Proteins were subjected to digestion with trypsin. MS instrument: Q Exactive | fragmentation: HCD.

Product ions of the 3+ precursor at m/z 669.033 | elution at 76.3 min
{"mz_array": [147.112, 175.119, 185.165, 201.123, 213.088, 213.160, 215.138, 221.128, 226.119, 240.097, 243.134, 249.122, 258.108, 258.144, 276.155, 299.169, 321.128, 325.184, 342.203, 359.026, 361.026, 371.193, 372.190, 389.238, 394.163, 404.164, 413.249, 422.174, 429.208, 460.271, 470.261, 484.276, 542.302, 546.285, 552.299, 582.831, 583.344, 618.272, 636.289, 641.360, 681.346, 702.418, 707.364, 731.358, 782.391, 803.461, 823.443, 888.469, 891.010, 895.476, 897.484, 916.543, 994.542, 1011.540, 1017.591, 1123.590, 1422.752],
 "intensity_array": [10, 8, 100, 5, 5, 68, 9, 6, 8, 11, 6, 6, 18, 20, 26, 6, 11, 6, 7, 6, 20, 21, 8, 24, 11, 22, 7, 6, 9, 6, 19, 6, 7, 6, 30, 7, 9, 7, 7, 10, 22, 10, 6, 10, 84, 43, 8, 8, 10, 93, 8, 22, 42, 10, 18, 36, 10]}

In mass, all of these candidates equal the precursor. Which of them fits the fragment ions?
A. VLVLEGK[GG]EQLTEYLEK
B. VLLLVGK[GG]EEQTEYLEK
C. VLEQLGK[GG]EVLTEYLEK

Answer C: VLEQLGK[GG]EVLTEYLEK. Tally of matched b and y ions: 8 for A, 7 for B and 15 for C.

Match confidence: 99%
Fragment ions:
147.112: y1
185.165: a2
213.160: b2
215.138: int. LT
240.097: int. EQ-H2O
243.134: int. LE
258.108: int. EQ
258.144: y2-H2O
276.155: y2
299.169: int. QLG
342.203: b3
371.193: int. LEQ
372.190: int. K[GG]E
389.238: y3
394.163: int. TEY
413.249: int. LGK[GG]
429.208: int. GK[GG]E
470.261: b4
484.276: int. LEQL
552.299: y4
583.344: b5
681.346: y5
782.391: y6
823.443: y13-H2O++
895.476: y7
994.542: y8
1011.540: b8
1123.590: y9
1422.752: y11